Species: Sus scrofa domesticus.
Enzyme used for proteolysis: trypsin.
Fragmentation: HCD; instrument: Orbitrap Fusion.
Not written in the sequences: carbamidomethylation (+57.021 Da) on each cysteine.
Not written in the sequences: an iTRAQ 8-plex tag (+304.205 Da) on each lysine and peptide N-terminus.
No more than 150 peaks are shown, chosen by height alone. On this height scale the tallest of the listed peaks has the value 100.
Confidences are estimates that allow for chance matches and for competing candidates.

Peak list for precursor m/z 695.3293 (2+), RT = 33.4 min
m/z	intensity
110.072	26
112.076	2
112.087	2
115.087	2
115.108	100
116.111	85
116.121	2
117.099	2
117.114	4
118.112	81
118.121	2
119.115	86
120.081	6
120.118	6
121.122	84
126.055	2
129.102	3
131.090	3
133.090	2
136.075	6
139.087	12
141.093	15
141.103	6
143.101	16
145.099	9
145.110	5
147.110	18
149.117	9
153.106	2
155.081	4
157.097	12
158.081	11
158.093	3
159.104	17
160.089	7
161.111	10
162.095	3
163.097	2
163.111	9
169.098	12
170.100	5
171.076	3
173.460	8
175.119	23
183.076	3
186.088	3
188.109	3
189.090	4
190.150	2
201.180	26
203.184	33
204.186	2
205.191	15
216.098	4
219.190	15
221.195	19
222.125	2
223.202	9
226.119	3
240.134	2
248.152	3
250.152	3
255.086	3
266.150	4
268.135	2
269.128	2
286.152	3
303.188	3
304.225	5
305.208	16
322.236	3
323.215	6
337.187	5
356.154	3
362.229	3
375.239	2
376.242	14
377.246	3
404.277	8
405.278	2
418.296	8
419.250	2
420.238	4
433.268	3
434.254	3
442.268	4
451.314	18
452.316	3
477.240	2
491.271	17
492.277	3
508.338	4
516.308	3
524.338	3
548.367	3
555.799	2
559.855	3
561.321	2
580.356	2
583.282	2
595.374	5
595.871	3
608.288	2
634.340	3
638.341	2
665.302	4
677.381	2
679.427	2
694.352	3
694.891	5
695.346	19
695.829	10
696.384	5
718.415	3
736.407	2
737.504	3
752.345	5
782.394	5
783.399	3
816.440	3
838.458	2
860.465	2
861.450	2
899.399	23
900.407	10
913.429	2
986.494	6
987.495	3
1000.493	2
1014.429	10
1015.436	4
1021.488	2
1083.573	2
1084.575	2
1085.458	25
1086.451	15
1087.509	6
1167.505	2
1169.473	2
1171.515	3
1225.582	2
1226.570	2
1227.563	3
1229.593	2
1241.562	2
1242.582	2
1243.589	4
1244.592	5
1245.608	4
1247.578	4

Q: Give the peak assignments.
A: y1 +R = 175.119, y4 +SSQ = 477.240, y5 +M = 608.288, y6 +G = 665.302, y7 +S = 752.345, y8 +F = 899.399, y9 +D = 1014.429, b1 +A = 376.242, b2 +D = 491.271, b3 +F = 638.341, b5 +SG = 782.394, b6 +M = 913.429, b8 +SS = 1087.509, y1-NH3 = 158.093, y2-NH3 = 286.152, immonium R-NH3 = 112.087, tag reporter = 115.108, tag reporter = 116.111, tag reporter = 116.121, tag reporter = 117.114, tag reporter = 118.112, tag reporter = 118.121, tag reporter = 119.115, tag reporter = 120.118, tag reporter = 121.122, b1 isotope = 377.246, b2 isotope = 492.277, b5 isotope = 783.399, y8 isotope = 900.407, y9 isotope = 1015.436

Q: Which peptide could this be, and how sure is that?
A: ADFSGMSSQR
Confidence: fairly high, 90%

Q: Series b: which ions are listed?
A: b1, b2, b3, b5, b6 and b8.

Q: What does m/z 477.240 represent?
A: Peak m/z 477.240 -> y4: the last 4 residues (SSQR), charge 1+.

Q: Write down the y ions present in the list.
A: y1, y4, y5, y6, y7, y8 and y9.

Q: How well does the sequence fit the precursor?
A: Calc. m/z 695.3403, error -15.9 ppm.